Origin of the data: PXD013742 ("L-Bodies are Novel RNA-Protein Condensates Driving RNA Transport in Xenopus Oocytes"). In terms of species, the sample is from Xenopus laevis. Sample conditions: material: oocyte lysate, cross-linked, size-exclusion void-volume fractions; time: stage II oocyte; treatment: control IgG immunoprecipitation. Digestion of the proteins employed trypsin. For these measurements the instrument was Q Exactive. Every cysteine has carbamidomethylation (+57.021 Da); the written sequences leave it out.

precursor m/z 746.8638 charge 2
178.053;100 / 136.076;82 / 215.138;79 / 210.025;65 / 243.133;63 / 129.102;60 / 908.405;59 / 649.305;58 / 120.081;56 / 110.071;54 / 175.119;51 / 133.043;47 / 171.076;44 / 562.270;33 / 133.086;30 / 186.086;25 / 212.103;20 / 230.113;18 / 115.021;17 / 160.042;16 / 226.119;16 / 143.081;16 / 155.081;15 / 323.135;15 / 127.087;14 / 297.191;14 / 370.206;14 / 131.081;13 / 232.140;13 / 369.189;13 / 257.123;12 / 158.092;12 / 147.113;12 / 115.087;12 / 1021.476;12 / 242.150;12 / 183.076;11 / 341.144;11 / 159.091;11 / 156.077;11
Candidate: IEAGTLCVSSGWGR
Reliability: 99%
PTMs: only the fixed ones | Chemical formula: C63H101N19O21S | Calculated monoisotopic mass: 1491.7140 Da | Error: -0.6 ppm | Backbone bonds with an ion: 6 of 13 | Measured neutral mass: 1491.713 Da | Order taken from the database: I1-E2, A3-L6, C7-V8, S10-W12
Fragment matches:
133.043 → Imm-C(cam)
158.092 → y1-NH3
159.091 → Imm-W
175.119 → y1
212.103 → int AGT-H2O
215.138 → a2
230.113 → int AGT
232.140 → y2
243.133 → b2
562.270 → y5
649.305 → y6
908.405 → y8